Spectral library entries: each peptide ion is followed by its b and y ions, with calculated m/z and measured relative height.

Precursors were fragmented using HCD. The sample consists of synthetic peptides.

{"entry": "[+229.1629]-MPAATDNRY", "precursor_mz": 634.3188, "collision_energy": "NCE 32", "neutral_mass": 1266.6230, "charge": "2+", "data": [[182.08, 2, "y1+"], [338.18, 2, "y2+"], [361.21, 71, "b1+"], [452.23, 100, "y3+"], [454.22, 2, "y8++"], [458.26, 3, "b2+"], [529.30, 13, "b3+"], [543.78, 10, "b8++"], [567.25, 3, "y4+"], [600.34, 19, "b4+"], [668.30, 4, "y5+"], [701.39, 10, "b5+"], [739.34, 6, "y6+"], [810.37, 7, "y7+"], [816.41, 71, "b6+"], [907.43, 98, "y8+"], [930.46, 5, "b7+"]]}

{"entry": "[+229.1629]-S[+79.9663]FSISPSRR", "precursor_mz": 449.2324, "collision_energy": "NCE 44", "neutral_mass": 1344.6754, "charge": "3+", "data": [[166.11, 2, "y2++"], [175.12, 100, "y1+"], [258.16, 25, "y4++"], [301.67, 19, "y5++"], [331.22, 2, "y2+"], [358.21, 12, "y6++"], [397.17, 14, "b1+"], [401.73, 9, "y7++"], [475.26, 6, "y8++"], [515.30, 32, "y4+"], [602.34, 12, "y5+"], [631.27, 3, "b3+"], [715.42, 3, "y6+"], [802.45, 2, "y7+"]]}

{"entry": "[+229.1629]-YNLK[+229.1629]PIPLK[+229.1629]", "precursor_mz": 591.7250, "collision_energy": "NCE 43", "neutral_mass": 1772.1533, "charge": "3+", "data": [[293.71, 3, "y3++"], [376.28, 41, "y1+"], [393.23, 15, "b1+"], [489.31, 47, "b4++"], [507.28, 25, "b2+"], [537.84, 7, "b5++"], [577.41, 6, "y6++"], [586.41, 100, "y3+"], [594.38, 23, "b6++"], [620.36, 17, "b3+"], [633.95, 3, "y7++"], [690.97, 4, "y8++"], [699.50, 6, "y4+"], [796.55, 29, "y5+"], [977.62, 6, "b4+"], [1074.67, 1, "b5+"], [1187.76, 3, "b6+"]]}

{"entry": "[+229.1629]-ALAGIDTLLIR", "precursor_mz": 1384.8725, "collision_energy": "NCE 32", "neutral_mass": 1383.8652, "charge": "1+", "data": [[175.12, 6, "y1+"], [414.29, 5, "b2+"], [485.33, 6, "b3+"], [514.37, 6, "y4+"], [542.35, 7, "b4+"], [615.42, 100, "y5+"], [655.43, 7, "b5+"], [770.46, 23, "b6+"], [871.51, 17, "b7+"], [984.59, 27, "b8+"], [1097.68, 45, "b9+"], [1210.76, 38, "b10+"]]}

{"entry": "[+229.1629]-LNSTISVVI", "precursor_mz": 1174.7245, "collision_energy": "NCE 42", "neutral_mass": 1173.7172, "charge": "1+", "data": [[343.25, 79, "b1+"], [457.30, 84, "b2+"], [544.33, 88, "b3+"], [645.38, 100, "b4+"], [758.46, 33, "b5+"], [845.49, 33, "b6+"]]}

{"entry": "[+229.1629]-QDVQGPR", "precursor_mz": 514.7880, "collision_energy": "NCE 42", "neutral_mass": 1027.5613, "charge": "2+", "data": [[175.12, 26, "y1+"], [272.17, 7, "y2+"], [329.19, 12, "y3+"], [358.23, 24, "b1+"], [457.25, 13, "y4+"], [473.26, 100, "b2+"], [556.32, 78, "y5+"], [572.32, 33, "b3+"], [671.35, 16, "y6+"], [700.38, 26, "b4+"], [757.40, 22, "b5+"]]}

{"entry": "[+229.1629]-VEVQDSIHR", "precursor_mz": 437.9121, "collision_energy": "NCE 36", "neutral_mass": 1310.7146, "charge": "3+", "data": [[156.59, 6, "y2++"], [175.12, 24, "y1+"], [312.18, 26, "y2+"], [329.24, 33, "b1+"], [425.26, 7, "y3+"], [458.28, 100, "b2+"], [512.29, 26, "y4+"], [557.35, 25, "b3+"], [627.32, 28, "y5+"], [755.38, 8, "y6+"], [800.44, 6, "b5+"]]}

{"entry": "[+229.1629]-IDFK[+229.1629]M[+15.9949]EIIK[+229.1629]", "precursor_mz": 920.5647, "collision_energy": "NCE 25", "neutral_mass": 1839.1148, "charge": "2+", "data": [[343.25, 18, "b1+"], [376.28, 51, "y1+"], [458.28, 36, "b2+"], [489.36, 18, "y2+"], [602.44, 16, "y3+"], [605.35, 5, "b3+"], [618.39, 3, "y6++"], [619.85, 5, "b6++"], [676.39, 7, "b7++"], [691.93, 100, "y7++"], [731.49, 5, "y4+"], [732.93, 19, "b8++"], [749.44, 17, "y8++"], [878.52, 8, "y5+"], [962.61, 8, "b4+"], [1235.78, 3, "y6+"], [1238.69, 11, "b6+"], [1351.77, 11, "b7+"], [1382.85, 19, "y7+"], [1464.85, 22, "b8+"]]}